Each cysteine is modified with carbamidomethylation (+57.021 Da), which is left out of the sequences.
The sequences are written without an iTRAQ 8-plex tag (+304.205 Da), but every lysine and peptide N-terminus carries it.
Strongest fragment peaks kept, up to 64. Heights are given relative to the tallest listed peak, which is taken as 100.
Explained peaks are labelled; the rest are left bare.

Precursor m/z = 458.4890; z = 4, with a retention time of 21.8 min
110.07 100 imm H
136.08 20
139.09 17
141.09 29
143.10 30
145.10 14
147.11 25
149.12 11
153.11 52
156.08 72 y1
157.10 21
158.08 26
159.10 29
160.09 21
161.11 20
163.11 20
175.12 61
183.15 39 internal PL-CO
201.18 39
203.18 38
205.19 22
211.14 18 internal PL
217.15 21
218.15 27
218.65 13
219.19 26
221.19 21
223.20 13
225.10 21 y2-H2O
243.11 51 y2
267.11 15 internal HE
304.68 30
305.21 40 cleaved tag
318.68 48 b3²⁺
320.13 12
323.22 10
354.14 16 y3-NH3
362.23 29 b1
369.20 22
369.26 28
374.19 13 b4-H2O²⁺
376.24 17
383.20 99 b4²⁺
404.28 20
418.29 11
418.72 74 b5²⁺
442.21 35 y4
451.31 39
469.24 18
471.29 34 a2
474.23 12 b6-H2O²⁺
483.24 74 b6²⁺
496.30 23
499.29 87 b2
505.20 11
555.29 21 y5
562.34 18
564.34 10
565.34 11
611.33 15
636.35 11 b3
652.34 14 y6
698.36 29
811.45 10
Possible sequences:
1. GHHEAELTPLAQSH - confident, 99%
Mods: only the fixed ones
Calculated mass: 1829.9327 Da
Intensity explained: 49%
Bond coverage: 11 of 13
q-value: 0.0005
Precursor neutral mass: 1829.927 Da

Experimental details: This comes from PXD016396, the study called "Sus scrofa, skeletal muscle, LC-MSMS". The sample was prepared from Sus scrofa domesticus. The proteins were cleaved with trypsin. Fragmentation by HCD; spectra measured on Orbitrap Fusion.